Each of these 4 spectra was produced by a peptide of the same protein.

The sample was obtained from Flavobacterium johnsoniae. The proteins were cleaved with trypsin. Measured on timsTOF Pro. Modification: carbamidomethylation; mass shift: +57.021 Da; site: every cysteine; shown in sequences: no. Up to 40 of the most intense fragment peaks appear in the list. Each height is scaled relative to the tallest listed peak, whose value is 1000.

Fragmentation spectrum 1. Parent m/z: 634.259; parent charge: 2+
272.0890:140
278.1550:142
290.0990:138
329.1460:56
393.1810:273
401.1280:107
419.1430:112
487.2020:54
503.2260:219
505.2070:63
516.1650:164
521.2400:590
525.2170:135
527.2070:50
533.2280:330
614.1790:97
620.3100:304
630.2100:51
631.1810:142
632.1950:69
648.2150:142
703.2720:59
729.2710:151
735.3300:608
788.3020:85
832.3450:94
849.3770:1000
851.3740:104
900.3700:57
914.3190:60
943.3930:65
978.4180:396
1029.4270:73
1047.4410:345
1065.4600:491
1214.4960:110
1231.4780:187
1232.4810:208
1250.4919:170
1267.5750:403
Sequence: SDSENDVQDMK [near certain, 99%]
What each peak is: 272.0890: b3-18 | 278.1550: y2 | 290.0990: b3 | 329.1460: internal-NDV | 393.1810: y3 | 401.1280: b4-18 | 419.1430: b4 | 503.2260: y4-18 | 516.1650: b5-17 | 521.2400: y4 | 533.2280: y9(2+) | 620.3100: y5 | 630.2100: b6-18 | 631.1810: b6-17 | 648.2150: b6 | 729.2710: b7-18 | 735.3300: y6 | 832.3450: y7-17 | 849.3770: y7 | 978.4180: y8 | 1047.4410: y9-18 | 1065.4600: y9

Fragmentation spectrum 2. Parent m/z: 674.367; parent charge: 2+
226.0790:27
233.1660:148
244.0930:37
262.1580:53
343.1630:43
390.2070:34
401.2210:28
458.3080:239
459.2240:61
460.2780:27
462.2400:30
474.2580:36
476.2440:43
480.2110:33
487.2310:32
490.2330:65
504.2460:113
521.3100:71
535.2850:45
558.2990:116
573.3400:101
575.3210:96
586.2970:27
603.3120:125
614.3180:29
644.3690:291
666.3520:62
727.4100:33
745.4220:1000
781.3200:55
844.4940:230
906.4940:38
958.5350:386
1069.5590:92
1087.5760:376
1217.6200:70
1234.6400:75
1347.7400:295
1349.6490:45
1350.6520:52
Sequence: LFENVTADLGLR [near certain, 99%]
What each peak is: 233.1660: a2 | 244.0930: internal-EN | 343.1630: internal-ENV | 390.2070: b3 | 458.3080: y4 | 490.2330: internal-FENV | 504.2460: b4 | 535.2850: y10-18(2+) | 573.3400: y5 | 575.3210: a5 | 586.2970: b5-17 | 603.3120: b5 | 644.3690: y6 | 727.4100: y7-18 | 745.4220: y7 | 844.4940: y8 | 958.5350: y9 | 1069.5590: y10-18 | 1087.5760: y10 | 1217.6200: y11-17 | 1234.6400: y11

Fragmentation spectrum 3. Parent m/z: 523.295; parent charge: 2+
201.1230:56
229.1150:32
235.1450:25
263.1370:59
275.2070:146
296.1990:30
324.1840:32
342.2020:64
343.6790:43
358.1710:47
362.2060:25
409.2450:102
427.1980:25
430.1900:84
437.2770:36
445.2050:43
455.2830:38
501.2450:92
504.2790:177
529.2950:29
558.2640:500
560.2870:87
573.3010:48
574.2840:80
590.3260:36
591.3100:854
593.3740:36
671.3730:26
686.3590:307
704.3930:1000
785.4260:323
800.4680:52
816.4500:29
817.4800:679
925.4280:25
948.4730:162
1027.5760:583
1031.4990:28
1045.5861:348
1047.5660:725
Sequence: EVIISNDKK [near certain, 99%]
What each peak is: 201.1230: a2 | 229.1150: b2 | 275.2070: y2 | 342.2020: b3 | 358.1710: internal-NDK | 409.2450: y7(2+) | 430.1900: internal-ISND | 437.2770: b4-18 | 445.2050: internal-SNDK | 455.2830: b4 | 504.2790: y4 | 573.3010: y5-18 | 574.2840: y5-17 | 591.3100: y5 | 704.3930: y6 | 817.4800: y7 | 1045.5861: precursor

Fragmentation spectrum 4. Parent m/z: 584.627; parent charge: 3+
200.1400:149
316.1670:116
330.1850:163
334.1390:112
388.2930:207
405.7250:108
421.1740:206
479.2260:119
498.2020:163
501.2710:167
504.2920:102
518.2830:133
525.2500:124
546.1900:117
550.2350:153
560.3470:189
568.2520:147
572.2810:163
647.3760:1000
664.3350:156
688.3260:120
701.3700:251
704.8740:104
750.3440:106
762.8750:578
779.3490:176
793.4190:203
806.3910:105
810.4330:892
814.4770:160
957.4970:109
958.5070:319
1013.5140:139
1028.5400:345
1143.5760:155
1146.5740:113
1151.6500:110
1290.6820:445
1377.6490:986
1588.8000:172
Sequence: NLFSFDAFYSGDKLK [near certain, 99%]
What each peak is: 200.1400: a2 | 334.1390: internal-FDA | 388.2930: y3 | 405.7250: y7(2+) | 421.1740: internal-SFDA | 560.3470: y5 | 572.2810: y10(2+) | 647.3760: y6 | 762.8750: y13(2+) | 793.4190: y7-17 | 810.4330: y7 | 957.4970: y8 | 1028.5400: y9 | 1143.5760: y10 | 1377.6490: y12

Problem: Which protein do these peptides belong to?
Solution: TonB-dependent Receptor Plug Domain (SAMN05444388_101216, A0A1M5G1Z3).

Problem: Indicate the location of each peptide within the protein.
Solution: EVIISNDKK (106-114), SDSENDVQDMK (279-289), NLFSFDAFYSGDKLK (307-321), LFENVTADLGLR (447-458).

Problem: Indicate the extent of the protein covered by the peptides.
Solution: Coverage by residue: 47 of 756 (6%).